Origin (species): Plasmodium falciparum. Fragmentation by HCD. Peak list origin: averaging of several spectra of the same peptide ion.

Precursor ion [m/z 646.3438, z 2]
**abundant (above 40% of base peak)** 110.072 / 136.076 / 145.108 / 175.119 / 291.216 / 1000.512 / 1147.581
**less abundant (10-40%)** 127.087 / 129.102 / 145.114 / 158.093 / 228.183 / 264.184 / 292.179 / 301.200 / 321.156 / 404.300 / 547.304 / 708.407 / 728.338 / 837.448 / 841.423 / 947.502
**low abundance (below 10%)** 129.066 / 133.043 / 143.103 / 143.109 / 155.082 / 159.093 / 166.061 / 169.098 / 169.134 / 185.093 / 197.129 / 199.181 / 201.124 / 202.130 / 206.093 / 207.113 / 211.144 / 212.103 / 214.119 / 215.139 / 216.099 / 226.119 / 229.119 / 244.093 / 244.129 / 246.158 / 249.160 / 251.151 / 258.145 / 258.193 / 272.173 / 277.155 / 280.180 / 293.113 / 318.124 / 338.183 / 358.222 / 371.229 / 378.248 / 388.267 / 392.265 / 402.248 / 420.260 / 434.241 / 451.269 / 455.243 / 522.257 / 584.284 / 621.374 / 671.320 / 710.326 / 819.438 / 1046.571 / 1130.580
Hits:
1. [iTRAQ4plex]-FYESGLIYR [99%]
Molecular formula: C59[13C]3H90N13[15N]O16 | Monoisotopic mass: 1290.6730 Da | Backbone bonds with an ion: 8 of 8
Fragment annotation: y1 at 175.119, y2 at 338.183, y3 at 451.269, y5 at 621.374, y6 at 708.407, y7 at 837.448, y8 at 1000.512, b1 at 292.179, b2 at 455.243, b3 at 584.284, b4 at 671.320, b5 at 728.338, b6 at 841.423, y1-NH3 at 158.093, y2-NH3 at 321.156, y3-NH3 at 434.241, y7-H2O at 819.438, b5-H2O at 710.326, a1 at 264.184, int(SGL) at 258.145, int(SGLI) at 371.229, Imm-Y at 136.076, intact tag at 145.108, y1-NH3 iso1 at 159.093